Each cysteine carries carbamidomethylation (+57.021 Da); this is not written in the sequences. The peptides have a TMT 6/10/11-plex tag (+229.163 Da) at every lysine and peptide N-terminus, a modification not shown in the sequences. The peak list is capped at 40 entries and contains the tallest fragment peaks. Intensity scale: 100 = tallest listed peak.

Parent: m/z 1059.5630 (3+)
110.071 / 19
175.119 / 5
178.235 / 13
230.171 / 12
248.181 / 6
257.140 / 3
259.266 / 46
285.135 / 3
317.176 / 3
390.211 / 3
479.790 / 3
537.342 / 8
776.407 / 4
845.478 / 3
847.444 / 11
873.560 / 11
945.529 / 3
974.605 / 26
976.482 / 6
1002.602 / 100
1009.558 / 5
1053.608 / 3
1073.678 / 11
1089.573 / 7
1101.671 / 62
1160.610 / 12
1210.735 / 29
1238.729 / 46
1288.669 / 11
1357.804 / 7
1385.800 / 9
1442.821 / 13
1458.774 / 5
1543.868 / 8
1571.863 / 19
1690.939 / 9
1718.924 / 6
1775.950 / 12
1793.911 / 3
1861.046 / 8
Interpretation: AKGGTEVHFGEFGIQALEASWITNR
How sure: 0.99
PTMs: only the fixed ones | Elemental formula: C138[13C]8H224N36[15N]2O41 | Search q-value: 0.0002 | Source protein: Large ribosomal subunit protein uL16 (rplP, P14577) | Residues: 21-45 | Precursor neutral mass: 3175.667 Da
Fragment ions: 175.119: y1 +R; 390.211: y3 +TN; 776.407: y6 +SWI; 847.444: y7 +A; 976.482: y8 +E; 1089.573: y9 +L; 1160.610: y10 +A; 1288.669: y11 +Q; 1458.774: y13 +GI; 873.560: b5; 1002.602: b6 +E; 1101.671: b7 +V; 1238.729: b8 +H; 1385.800: b9 +F; 1442.821: b10 +G; 1571.863: b11 +E; 1718.924: b12 +F; 1775.950: b13 +G; 974.605: a6; 1073.678: a7; 1210.735: a8; 1357.804: a9; 1543.868: a11; 1690.939: a12; 257.140: internal HF-CO; 285.135: internal HF; 110.071: imm(H); 230.171: cleaved tag

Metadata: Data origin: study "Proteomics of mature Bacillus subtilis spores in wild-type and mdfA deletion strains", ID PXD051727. Source species: Bacillus subtilis PY79. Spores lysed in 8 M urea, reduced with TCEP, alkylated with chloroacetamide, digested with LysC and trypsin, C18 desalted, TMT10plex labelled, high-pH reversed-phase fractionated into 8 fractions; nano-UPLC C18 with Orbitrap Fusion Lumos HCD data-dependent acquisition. Sample conditions: strain: PY79; material: mature spores; extract: high pH reversed-phase peptide fraction; fraction: 7. Cleavage enzyme: trypsin.